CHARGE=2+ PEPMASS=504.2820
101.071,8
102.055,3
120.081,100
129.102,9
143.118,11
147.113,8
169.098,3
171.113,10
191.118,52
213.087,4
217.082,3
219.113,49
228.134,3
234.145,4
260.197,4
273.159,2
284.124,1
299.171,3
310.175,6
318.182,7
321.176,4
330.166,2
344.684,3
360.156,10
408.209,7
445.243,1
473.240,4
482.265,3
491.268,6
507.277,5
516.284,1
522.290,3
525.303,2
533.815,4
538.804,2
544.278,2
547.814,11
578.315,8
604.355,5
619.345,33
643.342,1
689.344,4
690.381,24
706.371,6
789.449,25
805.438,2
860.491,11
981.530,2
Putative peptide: FAVAPDFLK (confidence 99%)
PTMs: none | Elemental formula: C50H74N10O12 | Theoretical neutral mass: 1006.5488 Da | Matched intensity: 78% | Bond coverage: 7 of 8 | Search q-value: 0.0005 | Protein match: Delayed-rectifier potassium channel regulatory subunit KCNS2 (Kcns2, O35174) | Taxon: Mus musculus | Precursor neutral mass: 1006.549 Da
Labelled peaks: 120.081 = immonium F, 129.102 = y1-H2O+, 143.118 = internal-AV-CO, 147.113 = y1+, 169.098 = internal-AP, 171.113 = internal-AV, 191.118 = a2+, 213.087 = internal-PD, 219.113 = b2+, 260.197 = y2+, 284.124 = internal-APD, 310.175 = y5++, 318.182 = b3+, 360.156 = internal-PDF, 473.240 = internal-PDFL, 522.290 = y4+, 619.345 = y5+, 690.381 = y6+, 789.449 = y7+, 860.491 = y8+

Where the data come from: The sample under study is from Mus musculus. Experimental condition: material: brain. Cleaved with trypsin. Acquisition was done on Q Exactive.